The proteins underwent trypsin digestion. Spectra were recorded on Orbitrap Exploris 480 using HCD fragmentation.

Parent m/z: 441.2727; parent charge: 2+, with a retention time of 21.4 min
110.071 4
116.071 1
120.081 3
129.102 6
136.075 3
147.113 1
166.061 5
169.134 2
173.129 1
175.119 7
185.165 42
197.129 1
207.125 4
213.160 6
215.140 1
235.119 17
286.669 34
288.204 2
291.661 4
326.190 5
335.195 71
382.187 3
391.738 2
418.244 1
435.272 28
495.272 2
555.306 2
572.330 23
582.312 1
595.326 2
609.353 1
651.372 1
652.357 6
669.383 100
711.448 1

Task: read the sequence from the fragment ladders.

For precursor m/z 441.2727 and charge 2+: neutral mass 880.531 Da.

y ions: C-terminus first, starting mass water plus a proton (19.018):
y1 175.119: +156.101 = R
y2 288.204: +113.085 = L/I
y3 435.272: +147.068 = F
y4 572.330: +137.058 = H
y5 669.383: +97.053 = P
From the final y ion to the full peptide (MH+): 212.16 = a mass that would fit L/I + V

From these steps alone: [gap 212.16]PHFLR. L is written for L/I.

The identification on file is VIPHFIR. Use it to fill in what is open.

The gap of 212.16 is VI, calculated 212.152.
Calculated mass 880.528 Da; observed 880.531 Da.

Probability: 0.99
Ion assignments: y5 669.383 | y5^2 335.195 | a2 185.165 | y4^2 286.669 | y3 435.272 | y4 572.330 | PH internal 235.119 | y1 175.119 | b2 213.160 | y5-NH3 652.357 | PH-CO internal 207.125 | imm. H 110.071 | imm. F 120.081 | PHF internal 382.187 | y2 288.204 | IPHF internal 495.272 | y4-NH3 555.306 | y6^2 391.738 | y3-NH3 418.244